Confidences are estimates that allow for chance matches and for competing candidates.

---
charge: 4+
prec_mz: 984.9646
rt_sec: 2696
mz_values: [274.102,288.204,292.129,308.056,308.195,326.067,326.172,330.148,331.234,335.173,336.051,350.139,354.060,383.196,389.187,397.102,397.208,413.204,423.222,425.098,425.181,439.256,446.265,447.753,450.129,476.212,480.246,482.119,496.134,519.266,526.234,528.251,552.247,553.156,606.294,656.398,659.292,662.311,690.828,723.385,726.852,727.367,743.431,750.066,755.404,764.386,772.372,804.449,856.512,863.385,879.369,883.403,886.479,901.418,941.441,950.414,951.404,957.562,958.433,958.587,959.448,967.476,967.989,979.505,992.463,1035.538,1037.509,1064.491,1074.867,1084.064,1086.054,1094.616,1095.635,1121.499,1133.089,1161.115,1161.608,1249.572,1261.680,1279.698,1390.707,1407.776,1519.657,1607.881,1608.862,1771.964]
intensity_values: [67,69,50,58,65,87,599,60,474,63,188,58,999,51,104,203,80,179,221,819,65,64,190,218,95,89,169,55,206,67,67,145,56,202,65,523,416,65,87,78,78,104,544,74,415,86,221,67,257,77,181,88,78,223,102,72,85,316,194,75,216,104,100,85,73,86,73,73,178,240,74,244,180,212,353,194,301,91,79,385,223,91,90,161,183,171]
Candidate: C[Trioxidation]SDAAGYPHATHDLEGPPLDAYSIQGQHTISPLDLAK, very likely, 85%
Modified residues: trioxidation on C1; Precursor error: +0.5 ppm; Matched intensity: 60%; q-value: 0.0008; Order not shown by the fragments: C1-D3, Y7-E15, L19-Y22, S23-I24, G26-Q27, P32-L33, L35-K37
Interpreted peaks: {"331.23": "y(3)", "446.27": "y(4)", "656.40": "y(6)", "743.43": "y(7)", "856.51": "y(8)", "957.56": "y(9)", "1094.62": "y(10)", "1279.70": "y(12)", "1407.78": "y(13)", "1607.88": "y(15)", "804.45": "y(15)(2+)", "1035.54": "y(19)(2+)", "1084.06": "y(20)(2+)", "755.40": "y(21)(3+)", "1161.12": "y(22)(2+)", "354.06": "b(3)", "425.10": "b(4)", "496.13": "b(5)", "553.16": "b(6)", "1261.68": "y(12)-H2O", "336.05": "b(3)-H2O", "326.07": "a(3)", "397.10": "a(4)", "274.10": "internal SDA", "292.13": "internal AGY", "308.20": "internal PPL", "326.17": "internal PLD", "397.21": "internal LEGP", "413.20": "internal SPLD", "423.22": "internal PPLD", "425.18": "internal ATHD", "439.26": "internal PLDL", "659.29": "internal PHATHD", "1161.61": "y(22)(2+) M+1"}

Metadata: The sample analysed here came from Homo sapiens. GFP immunoprecipitation (µMACS), SDS-PAGE, in-gel reduction, alkylation and trypsin digestion, C18 tip cleanup; EASY-nLC1000 with 50 cm C18 EASY-Spray column, 50 min gradient; Q Exactive, data-dependent Top10. Recorded for this sample: strain: Flp-In T-REx HEK293; material: cell lysate; genotype: stable expression of EGFP-CALCOCO1; treatment: bait: EGFP-CALCOCO1; extract: GFP immunoprecipitate. Proteolysis was carried out with trypsin. Instrument = Q Exactive; fragmentation = HCD.